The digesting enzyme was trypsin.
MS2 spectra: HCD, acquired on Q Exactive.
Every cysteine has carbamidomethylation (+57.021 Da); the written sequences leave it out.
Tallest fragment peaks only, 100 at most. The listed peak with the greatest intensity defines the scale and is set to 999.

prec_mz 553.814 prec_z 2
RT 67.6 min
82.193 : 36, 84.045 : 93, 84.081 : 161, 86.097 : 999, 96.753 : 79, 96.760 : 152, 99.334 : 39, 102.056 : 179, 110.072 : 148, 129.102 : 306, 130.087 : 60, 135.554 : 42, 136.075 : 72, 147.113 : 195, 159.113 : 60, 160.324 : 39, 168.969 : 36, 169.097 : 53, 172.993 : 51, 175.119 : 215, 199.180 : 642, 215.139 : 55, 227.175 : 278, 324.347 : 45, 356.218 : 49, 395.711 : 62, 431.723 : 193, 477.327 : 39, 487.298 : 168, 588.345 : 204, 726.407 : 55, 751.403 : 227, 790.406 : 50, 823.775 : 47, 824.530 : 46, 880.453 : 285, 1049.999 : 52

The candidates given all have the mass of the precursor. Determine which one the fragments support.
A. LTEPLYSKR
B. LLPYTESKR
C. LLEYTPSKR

Answer: C
Matched b and y fragment ions: 2 for A, 5 for B and 7 for C.

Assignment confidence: 99%
Identified fragments: 175.119 y(1), 487.298 y(4), 588.345 y(5), 751.403 y(6), 880.453 y(7), 227.175 b(2), 356.218 b(3), 431.723 y(7)-H2O^2, 199.180 a(2), 84.045 immonium E-H2O, 84.081 immonium K-NH3, 86.097 immonium L/I, 102.056 immonium E, 136.075 immonium Y